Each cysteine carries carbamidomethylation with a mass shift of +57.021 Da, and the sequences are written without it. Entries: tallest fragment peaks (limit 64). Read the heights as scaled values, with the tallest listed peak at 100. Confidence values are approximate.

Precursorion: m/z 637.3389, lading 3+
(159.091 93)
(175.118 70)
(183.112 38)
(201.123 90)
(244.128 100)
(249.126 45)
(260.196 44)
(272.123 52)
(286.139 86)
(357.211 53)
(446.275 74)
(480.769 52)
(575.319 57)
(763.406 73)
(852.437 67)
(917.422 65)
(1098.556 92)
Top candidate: LDGVLADKFVQYDWLK
Chance of being right: 90%
Modified residues: none
Monoisotopic mass: 1908.9985 Da
Precursor mass error: -1.9 ppm
Share of listed intensity explained: 61%
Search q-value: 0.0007
From protein: Amino acid (Lysine/arginine/ornithine/histidine/octopine) ABC transporter periplasmic binding protein (PA5153, Q9HU31)
Location: 175-190
Taxon: Pseudomonas aeruginosa
Precursor neutral mass: 1908.995 Da
Fragment ions:
(159.091 93) "W immonium"
(175.118 70) "unknown"
(183.112 38) "unknown"
(201.123 90) "a_2"
(244.128 100) "internal DK"
(249.126 45) "unknown"
(260.196 44) "y_2"
(272.123 52) "internal DGV"
(286.139 86) "b_3"
(357.211 53) "unknown"
(446.275 74) "y_3"
(480.769 52) "unknown"
(575.319 57) "unknown"
(763.406 73) "y_12²⁺"
(852.437 67) "unknown"
(917.422 65) "unknown"
(1098.556 92) "y_8"

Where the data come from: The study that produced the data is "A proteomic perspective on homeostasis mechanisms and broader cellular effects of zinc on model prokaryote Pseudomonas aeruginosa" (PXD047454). Source species: Pseudomonas aeruginosa PAO1. The sample: material: cells; medium: M9 minimal medium; time: 16 h (mid-log phase). Proteins were subjected to digestion with trypsin. Acquisition instrument: Q Exactive.